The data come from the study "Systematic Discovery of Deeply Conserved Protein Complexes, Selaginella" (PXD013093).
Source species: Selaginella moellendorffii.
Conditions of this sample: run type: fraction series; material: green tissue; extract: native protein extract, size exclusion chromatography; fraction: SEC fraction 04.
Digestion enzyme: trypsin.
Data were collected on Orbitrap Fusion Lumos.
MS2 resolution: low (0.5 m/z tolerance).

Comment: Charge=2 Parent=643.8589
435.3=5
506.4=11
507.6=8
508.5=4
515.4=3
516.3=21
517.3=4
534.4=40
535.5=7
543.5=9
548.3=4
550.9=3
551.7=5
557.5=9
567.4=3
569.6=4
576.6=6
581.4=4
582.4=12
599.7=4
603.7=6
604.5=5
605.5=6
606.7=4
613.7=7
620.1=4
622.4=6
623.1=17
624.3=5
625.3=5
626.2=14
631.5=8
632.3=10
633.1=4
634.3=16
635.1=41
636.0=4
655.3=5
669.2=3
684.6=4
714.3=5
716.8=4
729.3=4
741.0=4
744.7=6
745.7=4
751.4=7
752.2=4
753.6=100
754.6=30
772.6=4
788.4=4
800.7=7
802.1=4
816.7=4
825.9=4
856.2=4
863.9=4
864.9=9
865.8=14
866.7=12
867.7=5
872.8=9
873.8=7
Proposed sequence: VGTYIPLPGVDR
Posterior probability: 85%
Chemical formula: C59H95N15O17
Theoretical neutral mass: 1285.7030 Da
Precursor mass error: +0.2 ppm
Matched intensity: 43%
Neutral mass: 1285.703 Da
Stretches of unproven order: V1-I5, P8-R12
Annotation: a5 506.4, b5 534.4, b5 13C 535.5, y5 543.5, b6 631.5, precursor-18^2 635.1, b7 744.7, b7 13C 745.7, y7 753.6, y7 13C 754.6